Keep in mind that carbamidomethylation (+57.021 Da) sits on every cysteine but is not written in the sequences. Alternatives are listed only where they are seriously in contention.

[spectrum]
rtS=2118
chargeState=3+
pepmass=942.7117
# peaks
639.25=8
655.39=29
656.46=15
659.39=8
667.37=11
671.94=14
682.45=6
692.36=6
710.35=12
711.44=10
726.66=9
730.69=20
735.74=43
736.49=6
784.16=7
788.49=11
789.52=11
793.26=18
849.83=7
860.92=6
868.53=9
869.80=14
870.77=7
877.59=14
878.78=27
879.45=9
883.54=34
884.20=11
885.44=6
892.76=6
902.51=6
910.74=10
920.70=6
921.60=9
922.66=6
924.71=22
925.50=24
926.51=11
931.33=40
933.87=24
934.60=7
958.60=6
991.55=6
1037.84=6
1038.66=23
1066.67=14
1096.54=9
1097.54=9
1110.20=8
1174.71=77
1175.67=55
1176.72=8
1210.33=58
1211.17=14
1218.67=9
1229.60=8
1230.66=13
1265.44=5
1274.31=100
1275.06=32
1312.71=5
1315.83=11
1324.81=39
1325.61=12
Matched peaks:
877.59 → y15(2+)
991.55 → y17(2+)
958.60 → b8
1066.67 → b18(2+)
1110.20 → b19(2+)
1174.71 → b20(2+)
1210.33 → b21(2+)
1274.31 → b22(2+)
1324.81 → b23(2+)
883.54 → b23(3+)
Candidate: ATRLCQDIDECESGAHQCSEAQTC
Estimated probability: 99%
Mods: only the fixed ones
Elemental formula: C107H172N36O46S4
Cleavages seen: 9 of 23
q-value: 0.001
Source protein: EGF-containing fibulin-like extracellular matrix protein 2 (EFEMP2, O95967)
Residues: 277-300
Precursor neutral mass: 2825.113 Da
Termini: one end was not made by the enzyme
Stretches of unproven order: A1-D7, E10-C18

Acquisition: Sample source (organism): Homo sapiens. Recorded for this sample: method: Orbitrap Fusion Lumos, chymotrypsin digest, CID. Digestion: chymotrypsin. These are CID spectra. Fragment masses are of low resolution, good to about 0.5 m/z.